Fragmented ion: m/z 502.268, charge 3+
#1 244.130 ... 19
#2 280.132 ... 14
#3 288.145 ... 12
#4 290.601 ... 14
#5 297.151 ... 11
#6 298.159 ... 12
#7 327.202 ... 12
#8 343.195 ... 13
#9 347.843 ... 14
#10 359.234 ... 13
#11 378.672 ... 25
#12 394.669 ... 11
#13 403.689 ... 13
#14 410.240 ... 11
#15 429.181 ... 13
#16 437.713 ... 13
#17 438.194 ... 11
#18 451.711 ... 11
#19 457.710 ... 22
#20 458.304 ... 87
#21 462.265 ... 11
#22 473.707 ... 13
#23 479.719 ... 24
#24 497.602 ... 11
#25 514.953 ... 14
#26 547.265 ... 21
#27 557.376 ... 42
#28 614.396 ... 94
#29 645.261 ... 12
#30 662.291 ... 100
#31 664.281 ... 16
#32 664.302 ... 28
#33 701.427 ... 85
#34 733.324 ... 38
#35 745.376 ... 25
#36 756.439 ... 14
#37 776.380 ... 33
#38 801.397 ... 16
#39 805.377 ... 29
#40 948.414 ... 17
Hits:
1. RMTASDAASGVVALR, probability 0.99
Chemical formula: C61H109N21O21S
Intensity explained: 57%
Backbone bonds with an ion: 9 of 14
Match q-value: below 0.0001
From protein: FeS assembly protein SufD (sufD, A0A0H3C7S9)
Location: 66-80
Observed mass: 1503.782 Da
Stretches of unproven order: R1-M2, T3-S5, A13-R15
Interpreted peaks: {"SGV internal": 244.130, "b2": 288.145, "GVVA internal": 327.202, "SGVV internal": 343.195, "y3": 359.234, "y4": 458.304, "b5": 547.265, "y5": 557.376, "y6": 614.396, "b6-NH3": 645.261, "b6": 662.291, "y7": 701.427, "b7": 733.324, "b10": 948.414}

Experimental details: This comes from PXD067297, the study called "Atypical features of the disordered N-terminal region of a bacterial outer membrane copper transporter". The sample derives from Caulobacter vibrioides NA1000. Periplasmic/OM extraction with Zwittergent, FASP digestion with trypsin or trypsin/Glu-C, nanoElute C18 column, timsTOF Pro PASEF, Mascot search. Conditions of this sample: strain: NA1000; medium: PYE. Cleaved with trypsin. Instrument: timsTOF Pro.